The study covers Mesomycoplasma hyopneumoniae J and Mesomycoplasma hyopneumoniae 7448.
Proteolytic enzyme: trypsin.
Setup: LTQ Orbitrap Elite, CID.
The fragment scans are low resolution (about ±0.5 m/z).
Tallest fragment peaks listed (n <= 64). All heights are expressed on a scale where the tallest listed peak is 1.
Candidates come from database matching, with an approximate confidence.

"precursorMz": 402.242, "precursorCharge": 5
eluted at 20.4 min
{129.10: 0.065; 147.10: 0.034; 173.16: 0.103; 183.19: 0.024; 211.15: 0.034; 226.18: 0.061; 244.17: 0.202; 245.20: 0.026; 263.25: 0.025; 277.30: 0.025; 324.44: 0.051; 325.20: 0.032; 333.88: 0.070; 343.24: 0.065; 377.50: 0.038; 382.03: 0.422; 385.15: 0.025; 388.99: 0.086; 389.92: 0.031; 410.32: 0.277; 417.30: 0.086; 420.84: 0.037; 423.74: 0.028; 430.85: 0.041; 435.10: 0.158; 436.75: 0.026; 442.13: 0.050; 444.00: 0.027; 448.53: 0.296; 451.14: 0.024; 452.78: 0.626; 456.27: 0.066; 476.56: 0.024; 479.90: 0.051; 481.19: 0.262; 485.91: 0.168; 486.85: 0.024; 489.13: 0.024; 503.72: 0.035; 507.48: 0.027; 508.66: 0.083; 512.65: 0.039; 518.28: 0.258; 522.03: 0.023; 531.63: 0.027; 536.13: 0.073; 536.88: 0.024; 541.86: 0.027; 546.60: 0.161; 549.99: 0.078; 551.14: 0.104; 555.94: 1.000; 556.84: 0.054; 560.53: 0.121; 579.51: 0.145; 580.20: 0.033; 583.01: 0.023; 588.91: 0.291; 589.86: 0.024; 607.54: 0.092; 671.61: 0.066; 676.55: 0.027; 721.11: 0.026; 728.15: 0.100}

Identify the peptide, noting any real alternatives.
SLKSHFRDELKPLLVPK, very high, 99%

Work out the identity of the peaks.
ion	m/z
b14(3+)	555.94
b15(3+)	588.91
b13(3+)	518.28
y2	244.17
y14(3+)	560.53
b9(2+)	551.14
a2	173.16
y12(2+)	728.15
b10(2+)	607.54
y4	456.27
y3	343.24
y1	147.10

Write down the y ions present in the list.
y1, y2, y3, y4, y12 and y14.

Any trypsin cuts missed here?
Uncut after K3 and R7; total 2.

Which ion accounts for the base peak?
Ion b14(3+) is the peak at m/z 555.94: the first 14 residues (SLKSHFRDELKPLL), charge 3+.

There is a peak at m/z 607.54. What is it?
Ion: b10(2+). m/z: 607.54. Corresponds to the first 10 residues (SLKSHFRDEL), charge 2+.